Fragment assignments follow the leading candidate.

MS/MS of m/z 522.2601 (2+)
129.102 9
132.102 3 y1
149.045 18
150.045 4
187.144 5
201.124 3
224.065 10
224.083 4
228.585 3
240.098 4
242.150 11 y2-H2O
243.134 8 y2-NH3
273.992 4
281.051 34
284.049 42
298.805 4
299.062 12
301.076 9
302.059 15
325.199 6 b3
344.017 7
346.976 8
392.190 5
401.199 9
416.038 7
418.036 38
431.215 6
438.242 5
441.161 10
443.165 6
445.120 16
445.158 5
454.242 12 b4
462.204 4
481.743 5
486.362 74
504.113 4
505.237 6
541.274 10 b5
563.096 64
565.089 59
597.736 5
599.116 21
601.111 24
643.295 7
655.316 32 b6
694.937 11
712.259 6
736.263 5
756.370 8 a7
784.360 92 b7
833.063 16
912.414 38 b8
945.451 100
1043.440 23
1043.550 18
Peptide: RPAESNEQI, 0.99
Calculated monoisotopic mass: 1042.5043 Da | Error: +1.3 ppm | From protein: Latent-transforming growth factor beta-binding protein 1 (LTBP1, Q14766) | Observed mass: 1042.506 Da

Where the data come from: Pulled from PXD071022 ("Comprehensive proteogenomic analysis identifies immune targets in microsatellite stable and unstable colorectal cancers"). Source species: Homo sapiens. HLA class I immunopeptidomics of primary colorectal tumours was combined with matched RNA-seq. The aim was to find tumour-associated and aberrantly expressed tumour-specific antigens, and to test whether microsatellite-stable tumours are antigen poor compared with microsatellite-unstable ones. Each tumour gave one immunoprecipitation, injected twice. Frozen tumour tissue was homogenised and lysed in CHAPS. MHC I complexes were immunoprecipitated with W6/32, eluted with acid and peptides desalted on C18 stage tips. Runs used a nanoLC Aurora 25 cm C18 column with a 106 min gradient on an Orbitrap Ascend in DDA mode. The sample: material: primary tumor tissue (colon); clinical group: colorectal adenocarcinoma; extract: HLA class I peptides (W6/32 immunoprecipitation). Take into account that no protease digestion was applied to these peptides. The instrument used was Orbitrap Ascend.